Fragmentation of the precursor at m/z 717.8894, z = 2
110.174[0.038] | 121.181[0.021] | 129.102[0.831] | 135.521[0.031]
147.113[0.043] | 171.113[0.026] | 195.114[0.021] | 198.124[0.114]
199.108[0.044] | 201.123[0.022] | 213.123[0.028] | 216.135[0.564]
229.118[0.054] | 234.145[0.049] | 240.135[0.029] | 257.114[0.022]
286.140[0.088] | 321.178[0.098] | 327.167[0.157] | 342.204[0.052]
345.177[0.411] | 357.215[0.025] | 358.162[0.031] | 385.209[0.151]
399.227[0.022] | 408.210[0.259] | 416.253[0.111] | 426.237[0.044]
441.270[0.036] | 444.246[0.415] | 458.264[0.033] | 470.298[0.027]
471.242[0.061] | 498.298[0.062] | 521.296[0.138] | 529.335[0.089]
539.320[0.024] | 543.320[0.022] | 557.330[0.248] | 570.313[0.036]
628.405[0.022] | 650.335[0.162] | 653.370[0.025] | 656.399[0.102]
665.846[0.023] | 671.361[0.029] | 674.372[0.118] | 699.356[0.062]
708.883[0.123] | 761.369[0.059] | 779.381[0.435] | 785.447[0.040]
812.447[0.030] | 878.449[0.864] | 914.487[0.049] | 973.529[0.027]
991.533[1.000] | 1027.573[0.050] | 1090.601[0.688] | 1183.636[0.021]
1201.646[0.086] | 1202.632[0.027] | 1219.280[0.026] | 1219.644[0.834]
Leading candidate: SKEVIVEEISSSK (99%)
PTMs: none; Molecular formula: C61H107N15O24; Calculated mass: 1433.7613 Da; Mass error: +2.0 ppm; Share of listed intensity explained: 89%; Bonds covered: 12 of 12; Source protein: CBS domain-containing protein (MMP1251, Q6LXU6); Organism: Methanococcus maripaludis; Precursor neutral mass: 1433.764 Da
Labelled peaks:
* 147.113 = y1
* 234.145 = y2
* 321.178 = y3
* 408.210 = y4
* 521.296 = y5
* 650.335 = y6
* 779.381 = y7
* 878.449 = y8
* 991.533 = y9
* 1090.601 = y10
* 1219.644 = y11
* 674.372 = y12^2+
* 216.135 = b2
* 345.177 = b3
* 444.246 = b4
* 557.330 = b5
* 656.399 = b6
* 785.447 = b7
* 914.487 = b8
* 1027.573 = b9
* 129.102 = y1-H2O
* 761.369 = y7-H2O
* 973.529 = y9-H2O
* 198.124 = b2-H2O
* 199.108 = b2-NH3
* 327.167 = b3-H2O
* 426.237 = b4-H2O
* 539.320 = b5-H2O
* 416.253 = a4
* 529.335 = a5
* 628.405 = a6
* 708.883 = prec-H2O^2+
* 201.123 = int. IS
* 229.118 = int. EV
* 342.204 = int. EVI
* 357.215 = int. KEV
* 358.162 = int. VEE
* 441.270 = int. EVIV
* 470.298 = int. KEVI

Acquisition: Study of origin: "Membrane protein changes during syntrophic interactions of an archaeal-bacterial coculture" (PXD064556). Species in the dataset: Nitratidesulfovibrio vulgaris str. Hildenborough and Methanococcus maripaludis S2. The sample: treatment: monoculture; material: whole cells; medium: CCMA medium, anaerobic, 37 °C; time: stationary phase. Proteins were cut into peptides with trypsin. Spectra from Orbitrap Exploris 480, fragmentation method HCD.